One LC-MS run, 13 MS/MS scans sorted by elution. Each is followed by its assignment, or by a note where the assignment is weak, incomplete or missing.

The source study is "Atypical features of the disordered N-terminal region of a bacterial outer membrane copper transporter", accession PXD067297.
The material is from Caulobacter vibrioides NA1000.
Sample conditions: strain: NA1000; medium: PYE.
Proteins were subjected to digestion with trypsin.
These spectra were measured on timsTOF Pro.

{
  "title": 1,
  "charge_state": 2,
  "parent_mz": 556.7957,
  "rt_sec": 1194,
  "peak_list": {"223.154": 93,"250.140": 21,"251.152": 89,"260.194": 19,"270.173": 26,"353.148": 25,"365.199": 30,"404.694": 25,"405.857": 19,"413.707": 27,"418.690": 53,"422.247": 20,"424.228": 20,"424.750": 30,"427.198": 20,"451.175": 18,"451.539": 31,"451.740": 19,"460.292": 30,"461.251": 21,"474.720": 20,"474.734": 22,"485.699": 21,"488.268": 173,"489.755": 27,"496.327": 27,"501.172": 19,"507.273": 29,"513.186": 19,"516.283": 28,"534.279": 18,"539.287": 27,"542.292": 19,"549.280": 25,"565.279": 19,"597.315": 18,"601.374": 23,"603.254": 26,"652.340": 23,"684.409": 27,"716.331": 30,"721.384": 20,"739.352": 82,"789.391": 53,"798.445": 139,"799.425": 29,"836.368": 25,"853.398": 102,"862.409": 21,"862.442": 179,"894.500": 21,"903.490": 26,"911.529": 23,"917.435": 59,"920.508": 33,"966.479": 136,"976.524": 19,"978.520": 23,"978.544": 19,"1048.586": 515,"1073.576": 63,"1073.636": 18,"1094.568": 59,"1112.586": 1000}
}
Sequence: HLNM[+15.9949]LNNLK (almost certain, 99%)
Modified residues: oxidation on M4 | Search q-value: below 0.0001
Fragment matches: 260.194: y2; 601.374: y5; 862.442: y7; 488.268: y8++; 251.152: b2; 365.199: b3; 739.352: b6; 853.398: b7; 427.198: b7++; 966.479: b8; 798.445: y7-CH4SO; 911.529: y8-CH4SO; 836.368: b7-NH3; 418.690: b7-NH3++; 474.734: b8-H2O++; 223.154: a2; 1112.586: parent

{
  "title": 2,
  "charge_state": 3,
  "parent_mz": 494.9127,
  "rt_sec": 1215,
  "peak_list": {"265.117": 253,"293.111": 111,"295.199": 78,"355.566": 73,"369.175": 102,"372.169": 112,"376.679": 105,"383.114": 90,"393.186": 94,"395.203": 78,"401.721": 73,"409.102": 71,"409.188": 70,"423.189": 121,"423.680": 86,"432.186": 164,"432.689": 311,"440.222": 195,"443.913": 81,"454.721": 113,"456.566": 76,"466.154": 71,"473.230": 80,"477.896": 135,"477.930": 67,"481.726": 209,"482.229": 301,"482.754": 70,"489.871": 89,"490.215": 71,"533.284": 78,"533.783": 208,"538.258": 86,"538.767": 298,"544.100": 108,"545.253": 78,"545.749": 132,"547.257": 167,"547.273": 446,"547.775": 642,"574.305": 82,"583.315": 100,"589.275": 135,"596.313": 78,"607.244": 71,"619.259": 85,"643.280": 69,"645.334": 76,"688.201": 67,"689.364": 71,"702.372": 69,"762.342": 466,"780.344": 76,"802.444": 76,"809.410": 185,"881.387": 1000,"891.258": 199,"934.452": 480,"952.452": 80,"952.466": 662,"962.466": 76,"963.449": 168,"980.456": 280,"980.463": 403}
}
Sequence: EYVGHGHTVIVQSG (less likely, 35%)
Fragment matches: 293.111: b2; 643.280: b6; 780.344: b7; 881.387: b8; 980.456: b9; 547.273: b10++; 481.726: b9-H2O++; 265.117: a2; 952.466: a9; 395.203: internal GHTV

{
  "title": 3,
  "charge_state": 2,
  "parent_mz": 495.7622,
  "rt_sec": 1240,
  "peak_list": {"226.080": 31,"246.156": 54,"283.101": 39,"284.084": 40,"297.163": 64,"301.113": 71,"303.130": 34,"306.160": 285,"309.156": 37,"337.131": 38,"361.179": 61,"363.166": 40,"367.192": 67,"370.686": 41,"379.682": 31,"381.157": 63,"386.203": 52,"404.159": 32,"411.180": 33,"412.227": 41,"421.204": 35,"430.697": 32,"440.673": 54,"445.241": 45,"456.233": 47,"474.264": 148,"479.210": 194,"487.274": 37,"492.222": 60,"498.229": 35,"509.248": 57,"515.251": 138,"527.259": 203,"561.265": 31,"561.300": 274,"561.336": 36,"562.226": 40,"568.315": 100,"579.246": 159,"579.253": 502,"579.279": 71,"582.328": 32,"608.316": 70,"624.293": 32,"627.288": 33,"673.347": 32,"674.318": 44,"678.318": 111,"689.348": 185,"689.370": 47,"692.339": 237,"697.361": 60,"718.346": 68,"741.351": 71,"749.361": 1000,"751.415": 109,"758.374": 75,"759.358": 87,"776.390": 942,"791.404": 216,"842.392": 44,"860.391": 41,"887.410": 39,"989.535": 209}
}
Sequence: TLSQSLDAR (almost certain, 99%)
Modified residues: none | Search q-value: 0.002
Fragment matches: 246.156: y2; 361.179: y3; 474.264: y4; 561.300: y5; 689.348: y6; 776.390: y7; 445.241: y8++; 758.374: y7-H2O; 759.358: y7-NH3; 412.227: b4-H2O; 303.130: internal SQS

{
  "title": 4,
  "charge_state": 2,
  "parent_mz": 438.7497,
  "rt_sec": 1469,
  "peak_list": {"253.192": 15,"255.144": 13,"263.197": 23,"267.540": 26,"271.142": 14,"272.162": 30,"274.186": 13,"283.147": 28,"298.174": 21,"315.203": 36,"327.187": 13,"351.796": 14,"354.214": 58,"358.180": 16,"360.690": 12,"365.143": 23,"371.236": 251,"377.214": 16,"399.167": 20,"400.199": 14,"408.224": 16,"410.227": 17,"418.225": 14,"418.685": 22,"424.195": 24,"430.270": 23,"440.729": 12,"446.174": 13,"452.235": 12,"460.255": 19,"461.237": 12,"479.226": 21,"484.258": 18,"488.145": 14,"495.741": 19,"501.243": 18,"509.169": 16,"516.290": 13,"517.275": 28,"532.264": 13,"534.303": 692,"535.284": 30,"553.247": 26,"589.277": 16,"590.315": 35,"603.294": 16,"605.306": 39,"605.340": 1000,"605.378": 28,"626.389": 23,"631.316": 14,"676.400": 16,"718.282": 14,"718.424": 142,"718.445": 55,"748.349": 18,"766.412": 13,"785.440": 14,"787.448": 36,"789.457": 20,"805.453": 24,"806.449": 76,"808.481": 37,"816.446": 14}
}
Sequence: ASLAYPVR (almost certain, 99%)
Modified residues: none | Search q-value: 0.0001
Fragment matches: 274.186: y2; 371.236: y3; 534.303: y4; 605.340: y5; 718.424: y6; 805.453: y7; 272.162: b3; 354.214: y3-NH3; 516.290: y4-H2O; 517.275: y4-NH3; 787.448: y7-H2O

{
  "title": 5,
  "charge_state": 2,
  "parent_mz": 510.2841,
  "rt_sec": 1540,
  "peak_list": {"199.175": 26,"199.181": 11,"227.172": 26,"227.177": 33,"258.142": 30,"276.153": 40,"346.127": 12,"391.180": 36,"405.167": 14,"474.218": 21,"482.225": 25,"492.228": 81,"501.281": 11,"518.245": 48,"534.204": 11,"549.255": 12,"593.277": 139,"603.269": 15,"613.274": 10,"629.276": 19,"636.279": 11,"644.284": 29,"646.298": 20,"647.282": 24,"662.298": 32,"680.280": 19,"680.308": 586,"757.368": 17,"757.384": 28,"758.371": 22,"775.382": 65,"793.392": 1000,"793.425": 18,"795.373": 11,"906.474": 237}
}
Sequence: LLLSTTDEK (almost certain, 99%)
Modified residues: none | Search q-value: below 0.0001
Fragment matches: 276.153: y2; 391.180: y3; 492.228: y4; 593.277: y5; 680.308: y6; 793.392: y7; 906.474: y8; 227.177: b2; 258.142: y2-H2O; 474.218: y4-H2O; 662.298: y6-H2O; 775.382: y7-H2O; 199.181: a2; 501.281: parent-H2O++

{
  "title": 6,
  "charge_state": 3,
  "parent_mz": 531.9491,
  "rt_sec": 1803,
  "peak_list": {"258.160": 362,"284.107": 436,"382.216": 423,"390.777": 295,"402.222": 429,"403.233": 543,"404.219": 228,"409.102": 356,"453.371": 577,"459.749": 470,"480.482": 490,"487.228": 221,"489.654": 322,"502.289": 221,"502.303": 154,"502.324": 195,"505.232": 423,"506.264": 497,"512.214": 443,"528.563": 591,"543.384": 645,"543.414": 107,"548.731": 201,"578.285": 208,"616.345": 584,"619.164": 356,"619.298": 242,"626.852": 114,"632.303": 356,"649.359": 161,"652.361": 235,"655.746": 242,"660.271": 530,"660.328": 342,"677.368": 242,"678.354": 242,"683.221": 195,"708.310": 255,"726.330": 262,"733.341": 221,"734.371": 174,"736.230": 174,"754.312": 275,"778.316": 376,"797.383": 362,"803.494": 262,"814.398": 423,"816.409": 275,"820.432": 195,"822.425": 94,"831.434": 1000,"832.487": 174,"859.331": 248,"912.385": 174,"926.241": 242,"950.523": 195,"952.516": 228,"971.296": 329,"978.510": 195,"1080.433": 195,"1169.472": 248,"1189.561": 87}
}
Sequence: VLHPETPGFNVVER (highly likely, 90%)
Modified residues: none | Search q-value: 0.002
Fragment matches: 403.233: y3; 502.303: y4; 616.345: y5; 382.216: y6++; 820.432: y7; 677.368: b6; 831.434: b8; 978.510: b9

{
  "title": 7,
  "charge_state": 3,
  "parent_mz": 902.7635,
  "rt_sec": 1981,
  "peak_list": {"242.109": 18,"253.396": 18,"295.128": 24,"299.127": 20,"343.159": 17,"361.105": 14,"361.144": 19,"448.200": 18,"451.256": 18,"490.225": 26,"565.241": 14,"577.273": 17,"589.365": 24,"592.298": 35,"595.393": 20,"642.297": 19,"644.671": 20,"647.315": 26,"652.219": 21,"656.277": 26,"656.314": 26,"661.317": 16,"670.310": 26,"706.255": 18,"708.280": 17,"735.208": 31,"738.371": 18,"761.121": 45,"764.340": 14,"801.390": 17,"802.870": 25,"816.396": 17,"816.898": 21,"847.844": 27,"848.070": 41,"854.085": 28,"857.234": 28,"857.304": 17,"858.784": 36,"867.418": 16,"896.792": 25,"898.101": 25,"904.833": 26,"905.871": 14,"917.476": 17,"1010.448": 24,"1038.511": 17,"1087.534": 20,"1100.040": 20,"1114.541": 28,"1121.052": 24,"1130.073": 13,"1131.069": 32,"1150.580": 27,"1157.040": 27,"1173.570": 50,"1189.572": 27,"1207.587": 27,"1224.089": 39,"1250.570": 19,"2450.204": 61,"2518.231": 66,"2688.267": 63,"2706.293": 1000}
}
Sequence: STATSSTTSQHHIMGVYNRAPLAFE (highly likely, 90%)
Modified residues: none | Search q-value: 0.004
Fragment matches: 295.128: y2; 917.476: y8; 1130.073: y20++; 1173.570: y21++; 1224.089: y22++; 816.396: y22+++; 2518.231: y23; 448.200: b5; 670.310: b13++; 764.340: b15++; 1114.541: b21++; 1121.052: y20-H2O++; 242.109: b3-H2O; 343.159: b4-H2O; 661.317: b13-H2O++; 2706.293: parent

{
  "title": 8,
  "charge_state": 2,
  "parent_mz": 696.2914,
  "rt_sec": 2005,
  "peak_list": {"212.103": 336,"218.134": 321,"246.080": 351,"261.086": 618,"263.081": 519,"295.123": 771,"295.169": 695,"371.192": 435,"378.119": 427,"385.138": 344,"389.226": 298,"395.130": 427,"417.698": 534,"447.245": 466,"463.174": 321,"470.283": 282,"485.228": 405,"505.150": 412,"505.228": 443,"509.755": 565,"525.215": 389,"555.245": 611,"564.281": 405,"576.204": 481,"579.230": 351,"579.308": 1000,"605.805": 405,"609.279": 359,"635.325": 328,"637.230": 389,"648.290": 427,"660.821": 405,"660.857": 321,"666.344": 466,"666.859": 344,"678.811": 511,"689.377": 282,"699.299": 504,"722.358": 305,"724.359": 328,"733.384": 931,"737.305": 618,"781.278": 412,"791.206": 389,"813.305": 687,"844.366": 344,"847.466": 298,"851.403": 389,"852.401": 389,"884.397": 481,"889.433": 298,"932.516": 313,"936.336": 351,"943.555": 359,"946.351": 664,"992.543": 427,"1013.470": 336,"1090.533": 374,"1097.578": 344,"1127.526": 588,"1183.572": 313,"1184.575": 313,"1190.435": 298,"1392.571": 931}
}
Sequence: AIFGGYQNYDDE (about even, 60%)
Fragment matches: 378.119: y3; 946.351: y7; 389.226: b4; 851.403: b8; 1190.435: y10-NH3; 852.401: b8 M+1

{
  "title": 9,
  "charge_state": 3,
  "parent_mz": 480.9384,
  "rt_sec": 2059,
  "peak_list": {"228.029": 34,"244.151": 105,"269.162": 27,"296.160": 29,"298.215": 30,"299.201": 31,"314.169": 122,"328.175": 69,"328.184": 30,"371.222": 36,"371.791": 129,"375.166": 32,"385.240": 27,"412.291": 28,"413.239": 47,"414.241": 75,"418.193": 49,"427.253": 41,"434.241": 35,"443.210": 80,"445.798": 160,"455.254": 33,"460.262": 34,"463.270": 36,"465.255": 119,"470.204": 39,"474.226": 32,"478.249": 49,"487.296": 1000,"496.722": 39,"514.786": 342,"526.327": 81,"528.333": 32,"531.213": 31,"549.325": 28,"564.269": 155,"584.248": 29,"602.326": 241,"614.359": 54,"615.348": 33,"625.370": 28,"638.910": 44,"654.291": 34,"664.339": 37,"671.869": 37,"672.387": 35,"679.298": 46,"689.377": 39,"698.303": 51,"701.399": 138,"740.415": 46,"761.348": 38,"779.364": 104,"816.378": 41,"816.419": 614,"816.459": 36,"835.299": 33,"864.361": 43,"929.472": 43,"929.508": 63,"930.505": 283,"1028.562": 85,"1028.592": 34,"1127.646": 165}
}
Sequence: VDVVVLDVDPSKR (almost certain, 99%)
Modified residues: none | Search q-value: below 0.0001
Fragment matches: 487.296: y4; 244.151: y4++; 602.326: y5; 701.399: y6; 816.419: y7; 929.508: y8; 465.255: y8++; 1028.562: y9; 514.786: y9++; 1127.646: y10; 314.169: b3; 413.239: b4; 740.415: b7; 296.160: b3-H2O; 385.240: a4; 328.184: internal VLD; 427.253: internal VVLD; 443.210: internal LDVD

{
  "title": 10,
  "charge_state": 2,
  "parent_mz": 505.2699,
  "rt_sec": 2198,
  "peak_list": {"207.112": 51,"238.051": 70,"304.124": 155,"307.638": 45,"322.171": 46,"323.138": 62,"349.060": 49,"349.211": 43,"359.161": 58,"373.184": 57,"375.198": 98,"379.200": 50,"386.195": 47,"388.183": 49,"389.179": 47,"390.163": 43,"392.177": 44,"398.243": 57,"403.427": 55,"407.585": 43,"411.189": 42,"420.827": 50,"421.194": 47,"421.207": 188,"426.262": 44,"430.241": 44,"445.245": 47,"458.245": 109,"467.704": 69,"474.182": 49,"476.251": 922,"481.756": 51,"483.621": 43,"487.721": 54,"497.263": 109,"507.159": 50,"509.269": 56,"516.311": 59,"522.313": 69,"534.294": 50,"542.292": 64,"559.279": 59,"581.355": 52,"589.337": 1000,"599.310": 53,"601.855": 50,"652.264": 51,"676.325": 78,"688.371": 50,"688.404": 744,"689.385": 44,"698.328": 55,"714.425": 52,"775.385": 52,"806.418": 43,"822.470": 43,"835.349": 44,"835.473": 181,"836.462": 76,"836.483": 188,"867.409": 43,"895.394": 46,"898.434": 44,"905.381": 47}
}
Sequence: SSFVIPTMK (almost certain, 99%)
Modified residues: none | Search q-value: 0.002
Fragment matches: 379.200: y3; 476.251: y4; 589.337: y5; 688.404: y6; 835.473: y7; 421.207: b4; 534.294: b5; 458.245: y4-H2O; 836.483: y7 M+1

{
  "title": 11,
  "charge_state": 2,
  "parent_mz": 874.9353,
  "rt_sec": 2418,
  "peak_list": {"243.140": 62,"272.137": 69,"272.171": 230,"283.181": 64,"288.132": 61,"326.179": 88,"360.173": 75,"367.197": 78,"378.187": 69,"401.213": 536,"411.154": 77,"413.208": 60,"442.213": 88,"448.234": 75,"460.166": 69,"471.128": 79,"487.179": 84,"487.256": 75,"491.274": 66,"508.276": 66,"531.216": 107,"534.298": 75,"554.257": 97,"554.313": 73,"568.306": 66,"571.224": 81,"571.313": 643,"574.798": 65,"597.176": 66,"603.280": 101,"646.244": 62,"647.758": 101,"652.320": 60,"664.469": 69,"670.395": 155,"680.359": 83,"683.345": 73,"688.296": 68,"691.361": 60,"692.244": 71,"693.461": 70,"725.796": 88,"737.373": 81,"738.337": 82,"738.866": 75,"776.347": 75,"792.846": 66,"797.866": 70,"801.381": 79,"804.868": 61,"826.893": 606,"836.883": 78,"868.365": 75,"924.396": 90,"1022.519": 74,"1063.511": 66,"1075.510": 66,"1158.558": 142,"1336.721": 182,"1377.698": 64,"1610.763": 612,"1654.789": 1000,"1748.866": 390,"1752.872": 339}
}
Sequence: AAISFTDNC[+57.0215]VVGIEPR (more likely than not, 75%)
Fragment matches: 272.171: y2; 401.213: y3; 571.313: y5; 670.395: y6; 1158.558: y10; 738.337: y13-H2O++; 1748.866: parent

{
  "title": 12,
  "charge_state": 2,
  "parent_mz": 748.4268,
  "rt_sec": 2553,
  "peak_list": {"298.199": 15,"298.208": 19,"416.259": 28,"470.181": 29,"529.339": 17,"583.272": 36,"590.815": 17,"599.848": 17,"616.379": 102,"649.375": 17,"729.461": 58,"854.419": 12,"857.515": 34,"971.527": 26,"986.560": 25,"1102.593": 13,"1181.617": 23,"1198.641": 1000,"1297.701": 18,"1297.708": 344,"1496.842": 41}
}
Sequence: VVVPDEQLSLAIGR (almost certain, 99%)
Modified residues: none | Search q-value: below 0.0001
Fragment matches: 416.259: y4; 529.339: y5; 616.379: y6; 729.461: y7; 857.515: y8; 986.560: y9; 1198.641: y11; 1297.708: y12; 298.208: b3; 1181.617: y11-NH3; 590.815: y11-H2O++; 583.272: internal PDEQL

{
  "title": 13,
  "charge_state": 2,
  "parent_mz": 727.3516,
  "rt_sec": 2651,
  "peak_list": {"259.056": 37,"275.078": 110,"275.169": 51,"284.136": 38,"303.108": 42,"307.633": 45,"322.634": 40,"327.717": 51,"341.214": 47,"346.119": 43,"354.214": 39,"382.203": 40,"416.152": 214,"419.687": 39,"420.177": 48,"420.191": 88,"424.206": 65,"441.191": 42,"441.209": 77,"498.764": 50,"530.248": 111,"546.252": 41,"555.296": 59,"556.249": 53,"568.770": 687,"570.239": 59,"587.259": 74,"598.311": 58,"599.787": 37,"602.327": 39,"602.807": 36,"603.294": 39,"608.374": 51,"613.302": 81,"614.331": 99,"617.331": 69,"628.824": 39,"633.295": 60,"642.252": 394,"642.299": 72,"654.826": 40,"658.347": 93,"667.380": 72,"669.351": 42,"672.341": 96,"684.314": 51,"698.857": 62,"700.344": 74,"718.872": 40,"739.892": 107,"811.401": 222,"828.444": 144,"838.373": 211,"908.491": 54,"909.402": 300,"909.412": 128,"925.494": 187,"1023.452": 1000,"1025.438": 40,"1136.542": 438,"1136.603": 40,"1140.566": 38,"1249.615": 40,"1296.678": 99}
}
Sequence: HDYPEPVANLLGE (almost certain, 99%)
Modified residues: none | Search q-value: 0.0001
Fragment matches: 416.152: b3; 642.252: b5; 838.373: b7; 419.687: b7++; 909.412: b8; 1023.452: b9; 1136.542: b10; 568.770: b10++; 1249.615: b11; 598.311: y6-H2O; 608.374: internal PVANLL